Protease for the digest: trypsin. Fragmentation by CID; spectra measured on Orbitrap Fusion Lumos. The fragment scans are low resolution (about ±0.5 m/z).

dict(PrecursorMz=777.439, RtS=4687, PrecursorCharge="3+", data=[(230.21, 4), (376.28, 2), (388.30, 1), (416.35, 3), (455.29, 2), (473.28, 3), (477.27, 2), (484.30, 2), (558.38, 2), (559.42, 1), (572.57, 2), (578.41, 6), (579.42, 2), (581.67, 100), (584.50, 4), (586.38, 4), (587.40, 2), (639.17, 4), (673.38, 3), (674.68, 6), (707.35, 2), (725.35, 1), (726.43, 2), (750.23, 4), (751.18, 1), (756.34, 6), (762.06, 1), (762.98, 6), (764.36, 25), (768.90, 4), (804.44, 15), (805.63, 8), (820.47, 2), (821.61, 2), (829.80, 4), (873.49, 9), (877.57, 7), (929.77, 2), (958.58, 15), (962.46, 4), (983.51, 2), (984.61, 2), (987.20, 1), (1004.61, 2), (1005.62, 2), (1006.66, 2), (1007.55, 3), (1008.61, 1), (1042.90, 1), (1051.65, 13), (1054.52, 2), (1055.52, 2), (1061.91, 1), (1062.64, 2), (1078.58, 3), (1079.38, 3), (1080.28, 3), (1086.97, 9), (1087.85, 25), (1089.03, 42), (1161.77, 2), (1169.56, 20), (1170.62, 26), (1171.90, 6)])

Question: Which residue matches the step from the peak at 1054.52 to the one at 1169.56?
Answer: The gap is 115.04, which matches aspartate (D), residue mass 115.03.

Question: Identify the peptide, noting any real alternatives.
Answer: (+229.16)-WGLSFYADK(+229.16)PETTK(+229.16), probability 0.99

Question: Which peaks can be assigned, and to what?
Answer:
| m/z | ion |
|---|---|
| 376.28 | y1 |
| 416.35 | b1 |
| 473.28 | b2 |
| 578.41 | y3 |
| 579.42 | y3 isotope |
| 581.67 | y6^2+ |
| 586.38 | b3 |
| 587.40 | b3 isotope |
| 673.38 | b4 |
| 674.68 | y8^2+ |
| 764.36 | b9^2+ |
| 804.44 | y5 |
| 805.63 | y5 isotope |
| 820.47 | b5 |
| 829.80 | y10^2+ |
| 929.77 | y12^2+ |
| 983.51 | b6 |
| 1054.52 | b7 |
| 1055.52 | b7 isotope |
| 1169.56 | b8 |

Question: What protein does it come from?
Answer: Alpha-1-acid glycoprotein 2 (ORM2, P19652), residues 140 to 153.